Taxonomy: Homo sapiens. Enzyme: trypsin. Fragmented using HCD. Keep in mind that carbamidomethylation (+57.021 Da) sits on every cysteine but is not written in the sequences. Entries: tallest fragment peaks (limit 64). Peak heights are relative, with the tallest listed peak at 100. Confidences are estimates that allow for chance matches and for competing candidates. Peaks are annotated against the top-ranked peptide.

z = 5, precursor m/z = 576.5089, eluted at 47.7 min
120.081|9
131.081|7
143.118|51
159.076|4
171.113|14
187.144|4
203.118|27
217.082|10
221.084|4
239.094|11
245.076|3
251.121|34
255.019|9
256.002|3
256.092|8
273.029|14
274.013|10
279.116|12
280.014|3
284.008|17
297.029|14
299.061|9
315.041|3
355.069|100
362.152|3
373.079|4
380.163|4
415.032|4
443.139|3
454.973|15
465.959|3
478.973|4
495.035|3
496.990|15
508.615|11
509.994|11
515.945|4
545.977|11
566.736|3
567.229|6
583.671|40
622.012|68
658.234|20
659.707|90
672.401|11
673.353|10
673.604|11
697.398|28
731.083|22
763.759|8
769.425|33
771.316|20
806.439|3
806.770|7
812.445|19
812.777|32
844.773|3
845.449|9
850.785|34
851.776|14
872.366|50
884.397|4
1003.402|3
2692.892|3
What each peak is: 659.71 -> y16+++ | 622.01 -> y15+++ | 143.12 -> a2 | 583.67 -> y14+++ | 850.79 -> y21+++ | 769.43 -> y19+++ | 812.78 -> y20+++ M+1 | 697.40 -> y17+++ | 731.08 -> y18+++ | 771.32 -> b8-H2O | 812.45 -> y20+++ | 171.11 -> b2 | 545.98 -> y13+++ | 217.08 -> int. TD | 131.08 -> int. GT-CO | 159.08 -> int. GT | 884.40 -> b9-H2O | 245.08 -> int. DE
Possible identities: {"GLGTDEDTIIDIITHRSNVQRQQIR": "high"}
Modified residues: none
Chemical formula: C120H204N40O42
Calculated monoisotopic mass: 2877.5057 Da
Error: +0.8 ppm
Cleavages seen: 10 of 24
Protein match: Annexin A6 (ANXA6, P08133)
Protein positions: 378-402
Protein's organism: Homo sapiens
Neutral mass: 2877.508 Da
Stretches of unproven order: G1-L2, G3-T4, I13-R25